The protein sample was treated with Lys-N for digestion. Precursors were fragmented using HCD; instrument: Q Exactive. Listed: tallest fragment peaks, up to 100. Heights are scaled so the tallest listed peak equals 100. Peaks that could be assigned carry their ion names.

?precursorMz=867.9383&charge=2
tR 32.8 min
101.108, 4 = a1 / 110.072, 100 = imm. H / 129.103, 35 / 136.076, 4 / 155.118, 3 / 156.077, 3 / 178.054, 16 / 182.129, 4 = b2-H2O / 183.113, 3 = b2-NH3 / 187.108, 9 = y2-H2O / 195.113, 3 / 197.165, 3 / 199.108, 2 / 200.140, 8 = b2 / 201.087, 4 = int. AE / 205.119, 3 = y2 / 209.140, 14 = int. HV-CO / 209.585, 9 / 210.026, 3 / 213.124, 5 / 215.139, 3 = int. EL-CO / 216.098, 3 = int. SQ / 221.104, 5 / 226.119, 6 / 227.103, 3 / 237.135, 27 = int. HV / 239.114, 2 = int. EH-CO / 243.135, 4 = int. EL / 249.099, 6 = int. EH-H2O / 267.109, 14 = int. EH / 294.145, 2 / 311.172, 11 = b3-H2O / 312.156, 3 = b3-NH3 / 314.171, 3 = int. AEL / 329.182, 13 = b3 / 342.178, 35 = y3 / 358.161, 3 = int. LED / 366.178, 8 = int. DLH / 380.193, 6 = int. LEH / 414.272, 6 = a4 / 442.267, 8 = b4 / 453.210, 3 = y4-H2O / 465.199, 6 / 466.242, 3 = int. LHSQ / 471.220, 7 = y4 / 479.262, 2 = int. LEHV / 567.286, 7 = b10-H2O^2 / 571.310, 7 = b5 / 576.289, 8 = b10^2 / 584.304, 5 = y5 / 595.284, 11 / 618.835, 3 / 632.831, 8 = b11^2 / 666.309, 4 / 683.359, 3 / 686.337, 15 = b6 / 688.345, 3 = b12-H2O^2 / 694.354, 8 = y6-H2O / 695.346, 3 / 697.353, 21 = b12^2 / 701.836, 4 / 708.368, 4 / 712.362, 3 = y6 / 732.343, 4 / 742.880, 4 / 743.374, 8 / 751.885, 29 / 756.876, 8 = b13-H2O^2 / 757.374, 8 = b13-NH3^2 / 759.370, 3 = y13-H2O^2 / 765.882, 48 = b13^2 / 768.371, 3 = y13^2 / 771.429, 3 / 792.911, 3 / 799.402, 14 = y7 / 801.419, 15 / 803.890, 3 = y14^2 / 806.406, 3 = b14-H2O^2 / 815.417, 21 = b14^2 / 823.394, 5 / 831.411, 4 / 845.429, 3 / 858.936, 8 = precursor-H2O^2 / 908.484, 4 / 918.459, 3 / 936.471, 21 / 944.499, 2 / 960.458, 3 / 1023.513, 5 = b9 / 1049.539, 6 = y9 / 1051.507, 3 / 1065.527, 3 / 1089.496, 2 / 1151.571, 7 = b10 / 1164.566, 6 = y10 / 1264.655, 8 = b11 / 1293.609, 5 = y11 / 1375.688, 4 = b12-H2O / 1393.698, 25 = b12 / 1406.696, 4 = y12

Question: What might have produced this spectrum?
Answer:
  KAELEDLHSQLEHVS, 98%